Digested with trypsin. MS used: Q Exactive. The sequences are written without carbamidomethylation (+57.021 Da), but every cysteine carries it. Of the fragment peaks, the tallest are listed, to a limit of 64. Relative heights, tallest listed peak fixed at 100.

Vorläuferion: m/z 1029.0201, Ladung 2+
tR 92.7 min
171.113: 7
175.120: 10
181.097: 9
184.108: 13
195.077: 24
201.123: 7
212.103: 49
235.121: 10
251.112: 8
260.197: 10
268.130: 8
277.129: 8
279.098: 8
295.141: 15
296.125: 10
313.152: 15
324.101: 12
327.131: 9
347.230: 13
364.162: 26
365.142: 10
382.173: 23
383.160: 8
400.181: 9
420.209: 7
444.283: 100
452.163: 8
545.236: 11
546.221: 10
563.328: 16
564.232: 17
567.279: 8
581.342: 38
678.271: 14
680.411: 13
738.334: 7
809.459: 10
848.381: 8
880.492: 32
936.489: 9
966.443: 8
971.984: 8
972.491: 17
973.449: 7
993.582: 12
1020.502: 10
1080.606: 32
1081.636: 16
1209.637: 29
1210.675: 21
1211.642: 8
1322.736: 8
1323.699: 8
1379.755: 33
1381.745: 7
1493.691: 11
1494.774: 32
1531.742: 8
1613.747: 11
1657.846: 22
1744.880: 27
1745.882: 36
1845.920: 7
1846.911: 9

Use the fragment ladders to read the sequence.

The 2+ precursor ion, m/z 1029.0201, has neutral mass 2056.026 Da.

Start at 19.018 (water plus a proton) and follow the y series from the C-terminus:
y2 260.197: +241.179 = a gap that could be K + L/I
y3 347.230: +87.033 = S
y4 444.283: +97.053 = P
y5 581.342: +137.059 = H
y6 680.411: +99.069 = V
y7 809.459: +129.048 = E
y8 880.492: +71.033 = A
y9 993.582: +113.090 = L/I
y10 1080.606: +87.024 = S
y12 1322.736: +242.130 = a gap that could be E + L/I, or K + N
y13 1379.755: +57.019 = G
y14 1494.774: +115.019 = D
y15 1657.846: +163.072 = Y
y16 1744.880: +87.034 = S
y17 1845.920: +101.040 = T
Last y ion to whole peptide (MH+): 211.11 = a gap that could be N + P

For the b series, read from the N-terminus and start from a proton (1.007):
b2 212.103: +211.096 = a gap that could be N + P
b3 313.152: +101.049 = T
b4 400.181: +87.029 = S
b6 678.271: +278.090 = a gap that could be D + Y, or F + M, or M + M(+15.99)
b8 848.381: +170.110 = a gap that could be A + V, or G + L/I
b(n) 1613.747: +765.366 = a gap that this step does not resolve

Between the cleavages of b 848.381 and y 1322.736, by the precursor mass: 113.08 = L/I
Between the cleavages of b 848.381 and y 1080.606, by the precursor mass: 129.05 = E

Together the steps give {211.096}TSYDGLESLAEVHPS{241.179}, with each open stretch written as its mass. Any L could be I.

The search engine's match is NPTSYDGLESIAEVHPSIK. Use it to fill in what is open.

The gap of 211.096 is NP, calculated 211.096.
The gap of 241.179 is IK, calculated 241.179.
The whole peptide comes to 2056.011 Da, against 2056.026 measured.

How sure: 0.99
Peaks accounted for:
171.113 int GL
184.108 a2
195.077 b2-NH3
201.123 int SI
212.103 b2
235.121 int HP
260.197 y2
279.098 int YD
295.141 b3-H2O
296.125 b3-NH3
313.152 b3
347.230 y3
382.173 b4-H2O
383.160 b4-NH3
400.181 b4
444.283 y4
545.236 b5-H2O
546.221 b5-NH3
563.328 y5-H2O
564.232 int PTSYD
581.342 y5
678.271 b6
680.411 y6
809.459 y7
848.381 b8
880.492 y8
993.582 y9
1020.502 precursor-NH3++
1080.606 y10
1322.736 y12
1379.755 y13
1494.774 y14
1613.747 b15
1657.846 y15
1744.880 y16
1745.882 y16 M+1
1845.920 y17
1846.911 y17 M+1